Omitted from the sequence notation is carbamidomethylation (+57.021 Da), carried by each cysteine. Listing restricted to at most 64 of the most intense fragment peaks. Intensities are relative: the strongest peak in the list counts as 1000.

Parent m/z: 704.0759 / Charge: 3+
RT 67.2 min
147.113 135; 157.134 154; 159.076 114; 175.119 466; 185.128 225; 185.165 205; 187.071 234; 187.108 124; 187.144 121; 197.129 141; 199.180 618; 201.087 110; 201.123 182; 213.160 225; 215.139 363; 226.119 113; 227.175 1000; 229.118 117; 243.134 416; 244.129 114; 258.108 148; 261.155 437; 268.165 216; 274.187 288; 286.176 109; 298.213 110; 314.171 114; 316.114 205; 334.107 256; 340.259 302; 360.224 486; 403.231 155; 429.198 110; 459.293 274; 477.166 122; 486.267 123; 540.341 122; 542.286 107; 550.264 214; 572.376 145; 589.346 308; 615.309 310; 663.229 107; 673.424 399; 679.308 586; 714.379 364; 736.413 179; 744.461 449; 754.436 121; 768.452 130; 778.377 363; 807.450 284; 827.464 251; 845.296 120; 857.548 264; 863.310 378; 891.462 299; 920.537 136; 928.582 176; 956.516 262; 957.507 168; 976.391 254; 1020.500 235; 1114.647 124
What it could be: no peptide assigned
Measured neutral mass: 2109.206 Da

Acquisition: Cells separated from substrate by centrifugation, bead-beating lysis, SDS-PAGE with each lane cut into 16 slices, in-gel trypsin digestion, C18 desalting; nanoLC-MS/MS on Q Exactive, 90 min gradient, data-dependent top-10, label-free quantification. Sample details: organism: SEM1b microbial consortium (Ruminiclostridium thermocellum, Coprothermobacter proteolyticus, Methanothermobacter thermautotrophicus and others); material: cells from culture; medium: spruce cellulose medium; time: 23 h. Digestion was done with trypsin. MS instrument: Q Exactive | fragmentation: HCD.